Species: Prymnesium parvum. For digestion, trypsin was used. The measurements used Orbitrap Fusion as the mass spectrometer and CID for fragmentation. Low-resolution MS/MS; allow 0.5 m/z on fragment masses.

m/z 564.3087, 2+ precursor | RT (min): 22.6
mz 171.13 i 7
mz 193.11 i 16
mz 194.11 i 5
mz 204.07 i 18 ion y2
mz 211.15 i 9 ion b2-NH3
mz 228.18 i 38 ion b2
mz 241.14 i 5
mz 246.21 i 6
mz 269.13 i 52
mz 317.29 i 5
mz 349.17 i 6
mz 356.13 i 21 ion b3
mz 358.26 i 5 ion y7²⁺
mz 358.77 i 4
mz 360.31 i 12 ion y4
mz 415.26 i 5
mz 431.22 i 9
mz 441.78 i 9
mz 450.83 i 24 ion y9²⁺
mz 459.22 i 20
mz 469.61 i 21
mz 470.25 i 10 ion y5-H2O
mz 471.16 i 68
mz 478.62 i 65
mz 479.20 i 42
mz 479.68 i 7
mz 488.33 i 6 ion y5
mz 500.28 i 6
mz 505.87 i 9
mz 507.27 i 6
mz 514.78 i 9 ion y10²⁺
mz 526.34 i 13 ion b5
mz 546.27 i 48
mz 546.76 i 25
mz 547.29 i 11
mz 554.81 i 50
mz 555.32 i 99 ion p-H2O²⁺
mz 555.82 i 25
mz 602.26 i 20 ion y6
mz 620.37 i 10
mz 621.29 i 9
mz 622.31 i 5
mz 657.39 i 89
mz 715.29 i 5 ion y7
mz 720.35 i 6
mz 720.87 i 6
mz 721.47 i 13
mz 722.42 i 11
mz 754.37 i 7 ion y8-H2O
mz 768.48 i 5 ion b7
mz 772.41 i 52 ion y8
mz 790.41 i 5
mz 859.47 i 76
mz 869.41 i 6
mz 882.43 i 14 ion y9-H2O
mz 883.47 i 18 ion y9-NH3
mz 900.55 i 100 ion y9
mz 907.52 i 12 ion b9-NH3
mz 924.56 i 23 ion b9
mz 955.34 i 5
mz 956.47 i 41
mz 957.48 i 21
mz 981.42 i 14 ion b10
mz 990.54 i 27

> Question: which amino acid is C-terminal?
Lysine, i.e. K.

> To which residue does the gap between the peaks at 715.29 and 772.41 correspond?
Gap of 57.12 observed, consistent with residue mass 57.02 for glycine (G).

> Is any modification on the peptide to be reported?
Modifications to report: none.

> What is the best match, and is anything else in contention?
VQQGLNQGVGK
How sure: 0.99
Alternative assignments: none found

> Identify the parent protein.
Cysteinyl-tRNA ligase anticodon binding domain-containing protein (AB1Y20_007417, A0AB34IW13), residues 257 to 267.